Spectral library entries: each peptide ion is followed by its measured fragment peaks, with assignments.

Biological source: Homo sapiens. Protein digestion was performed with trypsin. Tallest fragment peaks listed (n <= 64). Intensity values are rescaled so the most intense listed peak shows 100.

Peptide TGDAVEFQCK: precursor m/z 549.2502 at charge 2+
1. 1095.571;100
2. 328.161;42
3. 175.119;28
4. 796.443;28
5. 1079.597;27
6. 171.076;19
7. 753.358;16 y6
8. 1320.700;13
9. 654.290;12 y5
10. 856.477;10
11. 525.258;9
12. 345.187;9
13. 867.451;9
14. 242.114;9
15. 274.103;8 b3
16. 1151.604;8
17. 159.076;8 b2
18. 147.113;8 y1
19. 187.144;7
20. 824.398;7 y7
21. 637.307;7
22. 769.347;7
23. 939.426;7 y8
24. 532.254;6
25. 497.273;6
26. 229.118;6
27. 531.277;6
28. 882.438;6
29. 750.354;6
30. 996.451;6 y9
31. 143.081;5
32. 285.156;5
33. 369.200;5
34. 215.139;5
35. 201.123;5
36. 284.161;5
37. 813.407;4
38. 155.081;4
39. 272.171;4
40. 158.093;4
41. 143.118;4
42. 731.379;4
43. 641.283;4
44. 628.371;4
45. 657.834;4
46. 188.103;3
47. 492.791;3
48. 765.377;3
49. 721.364;3
50. 708.344;3
51. 624.306;3
52. 741.451;3
53. 530.278;3
54. 250.121;3 y2
55. 317.183;3
56. 772.468;3
57. 658.344;3
58. 245.124;2
59. 606.287;2
60. 173.128;2
61. 169.133;2
62. 345.139;2 b4
63. 288.203;2
64. 267.131;2
Estimated confidence: 99%

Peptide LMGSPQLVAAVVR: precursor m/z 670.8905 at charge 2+
1. 952.594;100 y9
2. 1096.641;54 y11
3. 727.484;27 y7
4. 217.137;27 a2
5. 169.133;25
6. 767.457;24
7. 1341.748;24
8. 914.525;24
9. 251.102;23
10. 614.401;18 y6
11. 515.332;16 y5
12. 175.119;15 y1
13. 229.155;15
14. 456.282;14
15. 1061.587;14
16. 226.119;13 int(PQ)
17. 279.098;13
18. 696.418;13
19. 201.123;12
20. 1021.554;12
21. 245.132;12 b2
22. 249.160;11
23. 219.174;11
24. 583.331;11
25. 811.416;10
26. 855.545;10 y8
27. 173.128;8
28. 159.092;8
29. 242.150;8 int(QL)
30. 302.152;7 b3
31. 183.149;7
32. 339.201;7 int(PQL)
33. 147.113;7
34. 856.534;6
35. 1227.679;6 y12
36. 186.124;5
37. 211.144;5
38. 143.118;5 int(VA-CO)
39. 200.139;5
40. 314.207;5
41. 1039.623;5 y10
42. 935.568;5 y9-NH3
43. 277.155;5
44. 325.187;5
45. 512.294;5
46. 605.310;4
47. 228.134;4
48. 1015.416;4
49. 185.091;4 int(SP)
50. 881.415;4
51. 596.322;4
52. 246.149;4
53. 371.180;4 b4-H2O
54. 1078.612;4
55. 389.185;4 b4
56. 426.165;4
57. 171.112;4 int(VA)
58. 197.128;4
59. 285.136;3
60. 882.437;3
61. 444.296;3 y4
62. 740.371;3
63. 157.133;3
64. 794.391;3
Estimated confidence: 99%

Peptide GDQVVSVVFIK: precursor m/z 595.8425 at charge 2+
1. 791.503;100 y7
2. 301.114;68 b3
3. 692.435;60 y6
4. 173.056;32 b2
5. 407.265;32 y3
6. 890.573;31 y8
7. 219.174;31
8. 147.113;26 y1
9. 506.334;20 y4
10. 400.182;20 b4
11. 286.176;18 int(VVS)
12. 433.244;18 int(SVVF)
13. 260.197;18 y2
14. 175.119;17
15. 190.082;14
16. 1693.788;13
17. 1000.620;12 y9-H2O
18. 268.166;12 int(VVS-H2O)
19. 145.061;11 a2
20. 187.108;11 int(VS)
21. 605.403;11 y5
22. 385.246;11 int(VVSV)
23. 1189.673;11
24. 372.187;10 a4
25. 355.159;10
26. 183.113;9
27. 200.139;9 int(QV-CO)
28. 201.124;9
29. 157.133;9
30. 337.150;8
31. 247.143;8 int(VF)
32. 143.118;8
33. 415.235;8
34. 244.093;8 int(DQ)
35. 173.129;8
36. 283.104;8 b3-H2O
37. 532.314;7
38. 514.306;7
39. 159.092;7
40. 971.484;7
41. 273.120;7 a3
42. 346.218;6
43. 233.165;6
44. 159.112;6 int(VS-CO)
45. 226.082;6
46. 354.178;6
47. 528.319;6
48. 1103.551;6
49. 272.172;6
50. 228.134;6 int(QV)
51. 1001.601;5 y9-NH3
52. 199.181;5
53. 215.139;5
54. 355.069;5
55. 183.149;5
56. 185.129;4
57. 219.149;4 int(VF-CO)
58. 284.086;4 b3-NH3
59. 546.328;4
60. 169.133;4
61. 357.068;4
62. 169.097;4 int(VS-H2O)
63. 171.149;4
64. 141.103;4
Estimated confidence: 99%